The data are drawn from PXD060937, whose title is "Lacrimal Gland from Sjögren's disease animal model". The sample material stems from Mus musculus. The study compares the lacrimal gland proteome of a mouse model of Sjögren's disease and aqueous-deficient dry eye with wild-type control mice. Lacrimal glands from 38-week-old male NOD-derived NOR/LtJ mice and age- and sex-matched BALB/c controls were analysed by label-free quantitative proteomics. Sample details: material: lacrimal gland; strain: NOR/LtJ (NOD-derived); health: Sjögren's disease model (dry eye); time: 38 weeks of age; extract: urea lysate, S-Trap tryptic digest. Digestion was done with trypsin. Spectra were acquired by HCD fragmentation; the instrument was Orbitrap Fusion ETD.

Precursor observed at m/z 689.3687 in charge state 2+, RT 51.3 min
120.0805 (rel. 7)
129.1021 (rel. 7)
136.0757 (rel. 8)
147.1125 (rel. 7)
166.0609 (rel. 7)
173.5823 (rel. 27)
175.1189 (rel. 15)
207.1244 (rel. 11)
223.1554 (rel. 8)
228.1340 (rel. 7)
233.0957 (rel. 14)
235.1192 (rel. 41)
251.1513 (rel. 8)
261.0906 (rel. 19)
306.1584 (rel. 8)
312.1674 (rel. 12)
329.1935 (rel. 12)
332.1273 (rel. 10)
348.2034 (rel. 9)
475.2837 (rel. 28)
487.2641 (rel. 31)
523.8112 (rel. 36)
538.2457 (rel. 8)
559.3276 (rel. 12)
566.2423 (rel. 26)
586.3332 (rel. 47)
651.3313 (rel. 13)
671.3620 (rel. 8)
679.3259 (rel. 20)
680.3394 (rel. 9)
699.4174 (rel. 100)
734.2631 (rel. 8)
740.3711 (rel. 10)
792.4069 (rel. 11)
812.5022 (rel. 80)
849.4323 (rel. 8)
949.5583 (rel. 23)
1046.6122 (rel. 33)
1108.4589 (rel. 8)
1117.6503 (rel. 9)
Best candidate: [Acetyl]-M[Oxidation]AALRALRC[Methylthio]LR - very likely, 90%
Elemental formula: C56H104N20O14S3
Precursor mass error: +1.8 ppm
Share of listed intensity explained: 26%
Backbone bonds with an ion: 3 of 10
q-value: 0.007
Measured neutral mass: 1376.723 Da
Residues the ladder does not order: M1-A2, L4-L10
Peaks accounted for: 175.12 y(1), 233.10 a(2), 261.09 b(2), 332.13 b(3), 523.81 y(8)^2, 559.33 y(9)^2, 586.33 y(10)-NH3^2, 1046.61 y(8), 1117.65 y(9)